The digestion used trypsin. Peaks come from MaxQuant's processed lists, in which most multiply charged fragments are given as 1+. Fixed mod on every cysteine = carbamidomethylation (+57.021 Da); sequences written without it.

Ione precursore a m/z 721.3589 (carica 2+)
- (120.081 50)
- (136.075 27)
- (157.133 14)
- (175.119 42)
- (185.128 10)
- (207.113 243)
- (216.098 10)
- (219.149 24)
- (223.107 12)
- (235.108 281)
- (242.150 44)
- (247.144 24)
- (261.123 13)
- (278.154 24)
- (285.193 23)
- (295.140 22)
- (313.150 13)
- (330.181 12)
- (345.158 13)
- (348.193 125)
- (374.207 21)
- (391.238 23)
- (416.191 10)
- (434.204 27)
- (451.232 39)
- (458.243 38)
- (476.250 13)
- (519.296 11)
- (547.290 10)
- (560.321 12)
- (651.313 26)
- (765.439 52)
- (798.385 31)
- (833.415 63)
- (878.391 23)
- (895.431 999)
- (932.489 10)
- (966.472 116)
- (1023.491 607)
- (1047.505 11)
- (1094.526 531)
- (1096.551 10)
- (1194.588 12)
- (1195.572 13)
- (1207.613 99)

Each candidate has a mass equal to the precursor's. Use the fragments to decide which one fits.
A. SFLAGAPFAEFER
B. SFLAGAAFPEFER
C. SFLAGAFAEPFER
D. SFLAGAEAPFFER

Selected: A, SFLAGAPFAEFER.

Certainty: 99%
Annotation:
120.081 immonium F
157.133 LA-28 internal
175.119 y1
185.128 LA internal
207.113 a2
235.108 b2
242.150 LAG internal
330.181 b3-18
348.193 b3
434.204 y3-17
451.232 y3
458.243 b5-18
476.250 b5
519.296 a6
547.290 b6
651.313 y5
798.385 y6
895.431 y7
966.472 y8
1023.491 y9
1094.526 y10
1207.613 y11